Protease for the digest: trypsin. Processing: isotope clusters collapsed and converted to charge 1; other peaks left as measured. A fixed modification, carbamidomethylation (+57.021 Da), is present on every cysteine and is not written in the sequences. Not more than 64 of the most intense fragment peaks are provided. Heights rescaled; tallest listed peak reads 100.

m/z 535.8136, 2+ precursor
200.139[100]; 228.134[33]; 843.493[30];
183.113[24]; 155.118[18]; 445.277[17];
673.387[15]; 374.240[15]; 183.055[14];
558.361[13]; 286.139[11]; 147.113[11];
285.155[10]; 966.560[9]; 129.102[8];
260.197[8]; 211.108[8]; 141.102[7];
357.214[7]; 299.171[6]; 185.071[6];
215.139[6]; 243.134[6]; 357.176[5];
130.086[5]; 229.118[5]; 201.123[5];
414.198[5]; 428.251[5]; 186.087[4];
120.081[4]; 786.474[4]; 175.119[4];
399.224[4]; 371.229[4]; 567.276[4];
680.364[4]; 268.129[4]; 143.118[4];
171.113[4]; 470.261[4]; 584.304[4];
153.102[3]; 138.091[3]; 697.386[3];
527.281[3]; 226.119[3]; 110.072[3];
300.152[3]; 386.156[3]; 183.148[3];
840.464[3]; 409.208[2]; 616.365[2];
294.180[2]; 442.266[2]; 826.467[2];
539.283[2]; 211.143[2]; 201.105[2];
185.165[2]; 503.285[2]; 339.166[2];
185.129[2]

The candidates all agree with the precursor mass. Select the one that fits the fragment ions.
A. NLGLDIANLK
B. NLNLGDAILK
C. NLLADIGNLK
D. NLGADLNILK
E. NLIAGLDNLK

A, peptide NLGLDIANLK. Compare the matched b and y ions: 11 for A, 5 for B, 7 for C, 7 for D and 6 for E.

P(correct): 0.99
Fragment assignments: y1+ = 147.113; y2+ = 260.197; y3+ = 374.240; y4+ = 445.277; y5+ = 558.361; y6+ = 673.387; y7+ = 786.474; y8+ = 843.493; b2+ = 228.134; b3+ = 285.155; b7+ = 697.386; y1-H2O+ = 129.102; y1-NH3+ = 130.086; y3-NH3+ = 357.214; y4-NH3+ = 428.251; y8-NH3+ = 826.467; b2-NH3+ = 211.108; b3-NH3+ = 268.129; b7-NH3+ = 680.364; a2+ = 200.139; int. LG-CO = 143.118; int. LG = 171.113; int. IA = 185.129; int. AN = 186.087; int. LD-CO = 201.123; int. LD = 229.118; int. GLD = 286.139; int. IAN = 299.171; int. LGLD = 399.224; int. DIAN = 414.198